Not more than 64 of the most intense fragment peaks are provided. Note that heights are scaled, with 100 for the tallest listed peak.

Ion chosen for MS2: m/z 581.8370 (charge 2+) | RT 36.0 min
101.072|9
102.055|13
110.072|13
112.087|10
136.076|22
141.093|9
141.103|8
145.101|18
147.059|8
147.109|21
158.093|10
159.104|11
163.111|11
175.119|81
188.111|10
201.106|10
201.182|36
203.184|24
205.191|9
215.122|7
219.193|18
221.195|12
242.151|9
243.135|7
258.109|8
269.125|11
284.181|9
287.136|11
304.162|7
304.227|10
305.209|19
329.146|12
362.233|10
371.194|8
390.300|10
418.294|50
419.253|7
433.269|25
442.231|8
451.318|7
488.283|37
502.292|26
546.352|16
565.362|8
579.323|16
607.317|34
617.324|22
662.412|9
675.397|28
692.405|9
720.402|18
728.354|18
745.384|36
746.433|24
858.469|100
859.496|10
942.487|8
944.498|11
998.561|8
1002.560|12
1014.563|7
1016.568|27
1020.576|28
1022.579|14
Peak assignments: y1 = 175.12; y2 = 304.16; y4 = 488.28; y5 = 617.32; y6 = 745.38; b1 = 418.29; b2 = 546.35; b3 = 675.40; b4 = 746.43; y1-NH3 = 158.09; y2-NH3 = 287.14; y6-NH3 = 728.35; a1 = 390.30; internal QEA = 329.15; internal QEAL = 442.23; imm(Q) = 101.07; imm(E) = 102.06; imm(R-NH3) = 112.09
Suggested sequence: [iTRAQ8plex]-LQEALER [98%]
Modifications: an iTRAQ 8-plex tag on the N-terminus
Molecular formula: C43[13C]7H87N14[15N]O16
Calculated monoisotopic mass: 1161.6660 Da
Bonds covered: 6 of 6
Observed mass: 1161.659 Da

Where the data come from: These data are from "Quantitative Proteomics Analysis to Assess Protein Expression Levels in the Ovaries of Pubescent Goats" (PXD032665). Taxon: Capra hircus. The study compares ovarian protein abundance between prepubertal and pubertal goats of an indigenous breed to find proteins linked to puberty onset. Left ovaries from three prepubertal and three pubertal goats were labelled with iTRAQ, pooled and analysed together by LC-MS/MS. Experimental condition: strain: Anhui white goat; material: ovary; itraq mix: prepubertal and pubertal ovaries. Digestion: trypsin. Acquisition was done on Q Exactive HF.